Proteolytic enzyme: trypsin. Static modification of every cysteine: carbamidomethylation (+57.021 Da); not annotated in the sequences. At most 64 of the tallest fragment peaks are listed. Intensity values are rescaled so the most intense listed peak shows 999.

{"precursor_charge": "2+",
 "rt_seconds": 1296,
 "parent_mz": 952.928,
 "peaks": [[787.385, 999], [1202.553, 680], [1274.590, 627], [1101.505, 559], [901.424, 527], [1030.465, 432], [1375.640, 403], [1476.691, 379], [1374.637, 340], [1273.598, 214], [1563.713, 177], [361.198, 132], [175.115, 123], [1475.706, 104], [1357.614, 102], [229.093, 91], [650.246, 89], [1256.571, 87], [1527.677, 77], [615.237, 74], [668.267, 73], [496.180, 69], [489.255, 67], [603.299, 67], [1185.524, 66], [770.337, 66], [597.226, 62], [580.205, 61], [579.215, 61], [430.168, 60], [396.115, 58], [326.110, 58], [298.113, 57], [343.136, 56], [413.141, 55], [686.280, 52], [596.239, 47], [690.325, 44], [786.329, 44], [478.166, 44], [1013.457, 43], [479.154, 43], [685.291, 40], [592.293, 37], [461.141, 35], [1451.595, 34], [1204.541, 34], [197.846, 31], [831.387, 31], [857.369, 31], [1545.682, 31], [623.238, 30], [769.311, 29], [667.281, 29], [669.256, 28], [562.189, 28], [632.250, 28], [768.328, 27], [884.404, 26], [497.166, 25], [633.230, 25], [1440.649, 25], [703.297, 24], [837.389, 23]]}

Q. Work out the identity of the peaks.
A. {"229.093": "b3", "326.110": "b4-NH3", "343.136": "b4", "361.198": "y2", "413.141": "b5-NH3", "430.168": "b5", "489.255": "y3", "603.299": "y4", "615.237": "b7-NH3", "685.291": "b8-H2O", "686.280": "b8-NH3", "690.325": "y5", "703.297": "b8", "786.329": "b9-H2O", "787.385": "y6", "857.369": "b10-H2O", "884.404": "y7-NH3", "901.424": "y7", "1030.465": "y8", "1101.505": "y9", "1185.524": "y10-NH3", "1202.553": "y10", "1256.571": "y11-NH3", "1273.598": "y11", "1357.614": "y12-NH3", "1374.637": "y12", "1375.640": "y12 M+1", "1545.682": "y14-NH3"}

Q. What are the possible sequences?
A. GGNNSTTATAENPSNQWR
Certainty: 99%
Other possibilities: none

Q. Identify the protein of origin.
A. Mediator of RNA polymerase II transcription subunit 16 (MED16, A0A8S8ZZ31), residues 1049 to 1066.

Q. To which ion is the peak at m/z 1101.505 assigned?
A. That's y9 at m/z 1101.505, in other words the last 9 residues (AENPSNQWR), charge 1+.